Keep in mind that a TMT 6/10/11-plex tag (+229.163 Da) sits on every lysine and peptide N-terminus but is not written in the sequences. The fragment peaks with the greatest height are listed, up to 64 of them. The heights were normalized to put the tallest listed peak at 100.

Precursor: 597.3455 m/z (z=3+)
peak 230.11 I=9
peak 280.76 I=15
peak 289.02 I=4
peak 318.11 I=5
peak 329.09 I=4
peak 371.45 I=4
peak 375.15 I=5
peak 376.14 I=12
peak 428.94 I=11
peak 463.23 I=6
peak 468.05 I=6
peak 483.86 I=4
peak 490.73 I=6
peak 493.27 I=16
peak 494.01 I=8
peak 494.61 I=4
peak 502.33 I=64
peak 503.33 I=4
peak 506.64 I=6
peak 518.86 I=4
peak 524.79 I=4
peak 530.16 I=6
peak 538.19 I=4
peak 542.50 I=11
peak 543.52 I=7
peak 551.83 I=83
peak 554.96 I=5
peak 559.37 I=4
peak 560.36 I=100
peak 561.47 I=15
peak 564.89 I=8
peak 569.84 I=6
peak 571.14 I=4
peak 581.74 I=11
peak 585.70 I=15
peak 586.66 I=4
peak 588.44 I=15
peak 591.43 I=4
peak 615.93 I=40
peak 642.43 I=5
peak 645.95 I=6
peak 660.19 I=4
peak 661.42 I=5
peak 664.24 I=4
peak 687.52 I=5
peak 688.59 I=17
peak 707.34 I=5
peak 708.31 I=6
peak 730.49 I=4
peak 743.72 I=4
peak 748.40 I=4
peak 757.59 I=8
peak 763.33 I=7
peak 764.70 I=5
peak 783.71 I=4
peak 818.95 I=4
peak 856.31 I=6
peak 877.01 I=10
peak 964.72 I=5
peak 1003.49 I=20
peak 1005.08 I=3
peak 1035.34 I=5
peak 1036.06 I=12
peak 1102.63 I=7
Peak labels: {"376.14": "y1", "463.23": "y2", "560.36": "y3", "280.76": "y3++", "688.59": "y4", "645.95": "y10++", "757.59": "b6", "428.94": "b7++", "1003.49": "b8", "502.33": "b8++", "1102.63": "b9", "551.83": "b9++", "615.93": "b10++", "493.27": "b8-H2O++", "561.47": "y3 isotope"}
Ranked matches: {"VNGASVVM[Oxidation]VQPSK": 0.99}
Calculated monoisotopic mass: 1789.0174 Da
Bond coverage: 8 of 12
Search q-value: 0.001
Protein's organism: Homo sapiens
Observed mass: 1789.015 Da

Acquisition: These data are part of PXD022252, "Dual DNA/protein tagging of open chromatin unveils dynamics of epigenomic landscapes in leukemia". The sample was taken from Homo sapiens. Sample details: material: nuclear lysate; extract: streptavidin enrichment of biotin-tagged chromatin proteins. The sample was digested using trypsin. The instrument was LTQ Orbitrap, and the fragmentation method was CID. The fragment scans are low resolution (about ±0.5 m/z).